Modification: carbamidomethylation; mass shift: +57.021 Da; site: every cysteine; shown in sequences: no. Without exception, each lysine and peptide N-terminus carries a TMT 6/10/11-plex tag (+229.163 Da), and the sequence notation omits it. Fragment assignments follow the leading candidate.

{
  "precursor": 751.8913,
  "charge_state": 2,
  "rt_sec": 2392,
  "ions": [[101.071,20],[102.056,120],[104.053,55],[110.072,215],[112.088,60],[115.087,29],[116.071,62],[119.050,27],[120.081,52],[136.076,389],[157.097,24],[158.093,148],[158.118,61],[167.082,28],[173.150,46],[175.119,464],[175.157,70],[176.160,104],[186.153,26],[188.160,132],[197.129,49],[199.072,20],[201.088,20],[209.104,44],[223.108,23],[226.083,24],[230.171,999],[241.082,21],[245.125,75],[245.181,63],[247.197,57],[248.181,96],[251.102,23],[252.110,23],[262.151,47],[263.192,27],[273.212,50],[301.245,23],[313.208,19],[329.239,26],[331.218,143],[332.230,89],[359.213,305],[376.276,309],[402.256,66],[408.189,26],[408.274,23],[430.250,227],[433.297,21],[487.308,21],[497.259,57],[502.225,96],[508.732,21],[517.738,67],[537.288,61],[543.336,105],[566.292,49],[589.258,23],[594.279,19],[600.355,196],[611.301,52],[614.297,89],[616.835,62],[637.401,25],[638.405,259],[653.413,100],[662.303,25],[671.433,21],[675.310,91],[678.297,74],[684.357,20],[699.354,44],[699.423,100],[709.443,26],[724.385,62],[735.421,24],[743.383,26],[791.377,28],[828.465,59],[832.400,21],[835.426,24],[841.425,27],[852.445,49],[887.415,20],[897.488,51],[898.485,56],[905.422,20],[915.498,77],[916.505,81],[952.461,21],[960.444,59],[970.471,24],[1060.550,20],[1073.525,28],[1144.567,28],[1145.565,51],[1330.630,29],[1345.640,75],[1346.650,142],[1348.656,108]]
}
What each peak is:
imm E: 102.056
imm R-NH3: 112.088
imm Y: 136.076
y1-NH3: 158.093
y1: 175.119
whole tag: 230.171
y2-NH3: 245.125
y2: 262.151
a1: 331.218
b1: 359.213
a2: 402.256
y3-NH3: 408.189
b2: 430.250
b3: 543.336
b4: 600.355
a5: 671.433
y5: 675.310
b5: 699.423
b6: 828.465
b7-H2O: 897.488
b7-H2O iso1: 898.485
b7: 915.498
b7 iso1: 916.505
y8: 960.444
b8-H2O: 1060.550
y9: 1073.525
y10: 1144.567
Proposed peptide: EALGVESYYSR
Probability: 0.99
Molecular formula: C64[13C]4H104N15[15N]O22; Calculated mass: 1501.7616 Da; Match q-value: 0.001; From protein: Tetratricopeptide repeat protein 28 (Ttc28, Q80XJ3); Organism: Mus musculus

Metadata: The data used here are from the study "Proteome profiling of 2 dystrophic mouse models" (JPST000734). This one is from Mus musculus. Conditions of this sample: strain: C57BL/6 background; material: tibialis anterior muscle; health: mixed: healthy and Duchenne muscular dystrophy models; time: 16 weeks of age; multiplexed genotypes: wild type, mdx, mdx52 (3 mice each); fraction: IEF fraction 45. Protein digestion was performed with trypsin. These are HCD spectra acquired on Q Exactive.